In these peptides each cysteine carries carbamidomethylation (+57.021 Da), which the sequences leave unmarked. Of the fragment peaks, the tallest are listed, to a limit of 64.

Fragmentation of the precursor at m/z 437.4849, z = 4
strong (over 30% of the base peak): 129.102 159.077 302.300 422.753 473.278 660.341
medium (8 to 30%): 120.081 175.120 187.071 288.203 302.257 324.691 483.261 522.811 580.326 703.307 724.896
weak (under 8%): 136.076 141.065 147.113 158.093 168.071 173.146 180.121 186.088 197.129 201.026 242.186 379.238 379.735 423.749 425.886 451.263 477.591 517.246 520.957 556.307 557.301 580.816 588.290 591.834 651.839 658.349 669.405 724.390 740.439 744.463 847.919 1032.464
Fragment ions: 175.120 (y1 +R), 288.203 (y2 +I), 379.238 (y6++), 422.753 (y7++ +S), 473.278 (y8++ +T), 522.811 (y9++ +V), 580.326 (y10++ +D), 660.341 (y11++ +C), 724.390 (y12++ +K), 483.261 (y12+++), 520.957 (y13+++ +L), 187.071 (b2 +DA), 703.307 (b6), 158.093 (y1-NH3), 669.405 (y5-NH3), 740.439 (y6-NH3), 159.077 (a2), 242.186 (LK internal), 517.246 (LKCD internal)
Best hit: DALKCDVTSALREIR (prob. 99%)
PTMs: only the fixed ones
Calculated monoisotopic mass: 1745.9094 Da
Precursor mass error: +0.6 ppm
Bond coverage: 10 of 14
Observed mass: 1745.910 Da
Residues whose order the peaks leave open: D1-A2, A10-E13

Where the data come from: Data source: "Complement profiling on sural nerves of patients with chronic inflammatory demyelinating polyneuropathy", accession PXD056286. The sample originates from Homo sapiens. Conditions of this sample: material: sural nerve. Proteolysis: trypsin. Run on Q Exactive HF, fragmented with HCD.